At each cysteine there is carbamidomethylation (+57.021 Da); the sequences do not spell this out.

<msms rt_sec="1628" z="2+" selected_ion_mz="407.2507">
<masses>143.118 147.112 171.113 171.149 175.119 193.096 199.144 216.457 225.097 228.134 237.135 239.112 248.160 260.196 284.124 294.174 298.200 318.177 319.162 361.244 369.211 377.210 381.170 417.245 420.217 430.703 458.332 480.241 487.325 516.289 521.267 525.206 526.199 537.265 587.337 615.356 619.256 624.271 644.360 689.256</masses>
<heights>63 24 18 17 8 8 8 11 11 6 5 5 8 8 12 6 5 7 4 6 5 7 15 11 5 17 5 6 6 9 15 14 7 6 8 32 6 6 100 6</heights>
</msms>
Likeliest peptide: VVVNVQR - 0.90
Modified residues: none | Calculated monoisotopic mass: 812.4868 Da | Error: +0.0 ppm | Cleavages seen: 3 of 6 | Organism: Bos taurus | Observed mass: 812.487 Da
Explained peaks: 171.149 (a2) | 175.119 (y1) | 199.144 (b2) | 516.289 (y4) | 615.356 (y5)
Apparently also in the isolation window: AVGPEITK, 2+, precursor 407.74. Ions: 147.112 (y1) | 171.113 (b2) | 228.134 (b3) | 248.160 (y2) | 361.244 (y3) | 587.337 (y5) | 644.360 (y6)

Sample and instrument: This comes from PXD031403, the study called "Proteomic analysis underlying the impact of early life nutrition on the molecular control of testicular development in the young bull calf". The sample derives from Bos taurus. Experimental condition: material: testes parenchyma. Protease for the digest: trypsin. Instrument used: Q Exactive. Fragmentation used: HCD.